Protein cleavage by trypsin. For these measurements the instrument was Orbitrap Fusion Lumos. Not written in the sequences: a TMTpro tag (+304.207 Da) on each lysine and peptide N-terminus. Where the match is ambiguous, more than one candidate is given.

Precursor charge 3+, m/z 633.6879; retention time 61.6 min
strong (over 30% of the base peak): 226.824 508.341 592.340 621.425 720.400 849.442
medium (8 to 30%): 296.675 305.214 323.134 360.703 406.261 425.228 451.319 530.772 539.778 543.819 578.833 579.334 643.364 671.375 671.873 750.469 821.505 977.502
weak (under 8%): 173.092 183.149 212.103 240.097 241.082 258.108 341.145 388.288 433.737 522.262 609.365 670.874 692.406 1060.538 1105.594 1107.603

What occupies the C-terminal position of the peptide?
Lysine, K.

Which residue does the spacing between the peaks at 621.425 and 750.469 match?
The two peaks differ by 129.044; this matches glutamate (E), residue mass 129.043.

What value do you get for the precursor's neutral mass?
Mass (neutral) 1898.042 Da, computed as (m/z − 1.00728) × 3.

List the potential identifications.
  TWQEQTAELGK	0.99

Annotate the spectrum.
451.319 y1, 508.341 y2, 621.425 y3, 750.469 y4, 821.505 y5, 406.261 b1, 592.340 b2, 720.400 b3, 849.442 b4, 977.502 b5, 1060.538 b6-H2O, 692.406 a3, 173.092 internal TA, 240.097 internal QE-H2O, 258.108 internal QE, 305.214 whole tag

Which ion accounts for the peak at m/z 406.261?
The identity of the m/z 406.261 peak is b1: the first residue (T), charge 1+.

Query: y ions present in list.
y1, y2, y3, y4 and y5.

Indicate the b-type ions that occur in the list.
b1, b2, b3, b4 and b5.